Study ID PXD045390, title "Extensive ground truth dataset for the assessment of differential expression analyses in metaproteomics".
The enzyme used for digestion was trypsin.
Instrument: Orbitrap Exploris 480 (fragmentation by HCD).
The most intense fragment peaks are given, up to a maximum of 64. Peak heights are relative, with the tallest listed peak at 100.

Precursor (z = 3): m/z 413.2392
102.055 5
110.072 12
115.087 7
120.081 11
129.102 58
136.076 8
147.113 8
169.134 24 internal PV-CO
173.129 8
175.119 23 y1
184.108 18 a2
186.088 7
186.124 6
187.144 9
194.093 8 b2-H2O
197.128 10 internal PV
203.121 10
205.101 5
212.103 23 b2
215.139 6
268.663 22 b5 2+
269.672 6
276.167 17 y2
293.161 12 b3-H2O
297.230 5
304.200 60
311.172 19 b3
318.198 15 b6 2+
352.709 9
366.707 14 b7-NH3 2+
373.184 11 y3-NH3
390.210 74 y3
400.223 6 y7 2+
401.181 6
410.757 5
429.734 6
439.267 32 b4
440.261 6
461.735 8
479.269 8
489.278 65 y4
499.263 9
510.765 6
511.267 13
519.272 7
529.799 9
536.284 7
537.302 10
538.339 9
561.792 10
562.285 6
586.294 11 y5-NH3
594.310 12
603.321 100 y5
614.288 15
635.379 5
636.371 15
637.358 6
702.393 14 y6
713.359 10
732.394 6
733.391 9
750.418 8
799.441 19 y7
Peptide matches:
- QT[Dehydrated]VKPVNVNTR, 85%
Modified residues: dehydration on T2; Molecular formula: C53H92N18O16; Theoretical neutral mass: 1236.6939 Da; Error: +1.5 ppm; Bonds covered: 9 of 10; Stretches of unproven order: Q1-T2